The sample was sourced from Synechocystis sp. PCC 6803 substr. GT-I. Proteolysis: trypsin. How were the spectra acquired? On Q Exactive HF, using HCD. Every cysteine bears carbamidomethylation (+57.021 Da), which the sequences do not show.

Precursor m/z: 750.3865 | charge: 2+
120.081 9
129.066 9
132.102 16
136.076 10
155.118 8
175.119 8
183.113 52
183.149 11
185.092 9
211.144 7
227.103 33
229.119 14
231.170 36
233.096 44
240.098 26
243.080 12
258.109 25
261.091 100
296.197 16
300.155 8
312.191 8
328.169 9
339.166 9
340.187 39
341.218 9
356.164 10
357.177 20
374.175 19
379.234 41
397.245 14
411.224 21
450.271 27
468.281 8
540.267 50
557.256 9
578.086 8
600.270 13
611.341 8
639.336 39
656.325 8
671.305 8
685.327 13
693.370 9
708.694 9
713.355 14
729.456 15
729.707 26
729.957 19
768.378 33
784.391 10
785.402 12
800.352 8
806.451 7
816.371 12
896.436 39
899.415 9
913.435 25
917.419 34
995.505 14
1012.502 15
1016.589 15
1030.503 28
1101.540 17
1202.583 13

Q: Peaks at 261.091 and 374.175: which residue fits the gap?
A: Between the peaks lies a gap of 113.084, matching leucine or isoleucine (L/I), for which the residue mass is 113.084.

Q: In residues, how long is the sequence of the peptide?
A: A total of 13 residues.

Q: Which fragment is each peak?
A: [(132.102, "y1"), (231.170, "y2"), (233.096, "a2"), (243.080, "b2-H2O"), (261.091, "b2"), (300.155, "internal AEV"), (339.166, "internal VEQ-H2O"), (340.187, "internal IPE"), (341.218, "y3-H2O"), (356.164, "b3-H2O"), (357.177, "internal VEQ"), (374.175, "b3"), (411.224, "internal PEIA"), (540.267, "internal PEIAE"), (600.270, "b5"), (639.336, "internal PEIAEV"), (713.355, "b6"), (784.391, "b7"), (913.435, "b8"), (1012.502, "b9")]

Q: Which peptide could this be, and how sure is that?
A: EMIPEIAEVEQVL [99%]

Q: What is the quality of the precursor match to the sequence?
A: Computed m/z 750.3867, giving -0.3 ppm error.

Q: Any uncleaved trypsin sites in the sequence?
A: Zero missed sites.